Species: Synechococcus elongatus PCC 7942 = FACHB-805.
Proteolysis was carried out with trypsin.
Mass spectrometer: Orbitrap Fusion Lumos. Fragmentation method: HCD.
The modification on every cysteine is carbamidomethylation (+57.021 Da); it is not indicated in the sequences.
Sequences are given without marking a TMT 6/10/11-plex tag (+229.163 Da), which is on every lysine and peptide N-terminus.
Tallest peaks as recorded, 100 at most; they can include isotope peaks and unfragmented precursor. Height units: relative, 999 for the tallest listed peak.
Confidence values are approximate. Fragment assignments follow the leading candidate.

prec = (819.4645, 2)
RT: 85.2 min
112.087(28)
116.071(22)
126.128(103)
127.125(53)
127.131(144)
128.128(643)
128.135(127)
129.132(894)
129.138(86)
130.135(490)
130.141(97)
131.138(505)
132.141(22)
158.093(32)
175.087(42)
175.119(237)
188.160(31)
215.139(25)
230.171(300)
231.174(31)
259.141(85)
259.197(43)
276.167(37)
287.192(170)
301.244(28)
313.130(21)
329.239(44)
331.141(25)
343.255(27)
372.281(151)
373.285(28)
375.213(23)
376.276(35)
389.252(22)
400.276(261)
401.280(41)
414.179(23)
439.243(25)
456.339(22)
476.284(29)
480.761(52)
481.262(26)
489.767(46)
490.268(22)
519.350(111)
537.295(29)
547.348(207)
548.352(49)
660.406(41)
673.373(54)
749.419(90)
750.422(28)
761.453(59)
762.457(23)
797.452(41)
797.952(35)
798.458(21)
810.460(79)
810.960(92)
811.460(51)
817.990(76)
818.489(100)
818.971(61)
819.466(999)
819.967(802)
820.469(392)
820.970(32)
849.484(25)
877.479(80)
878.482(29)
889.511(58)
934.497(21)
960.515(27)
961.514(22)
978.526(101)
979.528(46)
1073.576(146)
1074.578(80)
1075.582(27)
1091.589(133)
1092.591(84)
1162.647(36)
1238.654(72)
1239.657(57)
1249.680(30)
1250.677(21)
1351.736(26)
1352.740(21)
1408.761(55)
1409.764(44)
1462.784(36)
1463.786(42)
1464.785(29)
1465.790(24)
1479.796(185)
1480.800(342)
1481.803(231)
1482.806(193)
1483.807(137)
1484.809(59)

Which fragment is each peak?
- 819.466: prec^2
- 129.132: reporter ion
- 819.967: prec^2 iso1
- 128.128: reporter ion
- 131.138: reporter ion
- 130.135: reporter ion
- 820.469: prec^2 iso2
- 230.171: cleaved tag
- 400.276: b(2)
- 175.119: y(1)
- 547.348: b(3)
- 287.192: b(1)
- 372.281: a(2)
- 127.131: reporter ion
- 128.135: reporter ion
- 519.350: a(3)
- 126.128: reporter ion
- 978.526: b(6)
- 130.141: reporter ion
- 810.960: prec-NH3^2
- 749.419: b(4)
- 129.138: reporter ion
- 259.141: y(2)-NH3
- 877.479: b(5)
- 810.460: prec-H2O^2
- 1238.654: y(10)
- 761.453: y(7)
- 889.511: y(8)
- 1239.657: y(10) iso1
- 127.125: reporter ion
- 811.460: prec-NH3^2 iso1
- 548.352: b(3) iso1
- 979.528: b(6) iso1
- 259.197: a(1)
- 660.406: y(6)
- 401.280: b(2) iso1
- 276.167: y(2)
- 1162.647: b(8)
- 820.970: prec^2 iso3
- 158.093: y(1)-NH3
- 231.174: cleaved tag iso1
- 1249.680: b(9)
- 878.482: b(5) iso1
- 476.284: y(4)
- 537.295: y(9)-H2O^2
- 750.422: b(4) iso1
- 112.087: imm(R-NH3)
- 373.285: a(2) iso1
- 960.515: b(6)-H2O
- 1351.736: y(11)
- 849.484: a(5)
- 215.139: int(TI)
- 331.141: int(W(+15.99)Q)
- 762.457: y(7) iso1
- 132.141: reporter ion iso1
- 389.252: y(3)
- 961.514: b(6)-H2O iso1
- 1352.740: y(11) iso1
- 1250.677: b(9) iso1

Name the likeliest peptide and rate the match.
GLFW(+15.99)QTIASLTR
Assignment confidence: high

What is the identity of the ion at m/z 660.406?
The ion y(6) gives the peak at m/z 660.406; it corresponds to the last 6 residues (IASLTR), charge 1+.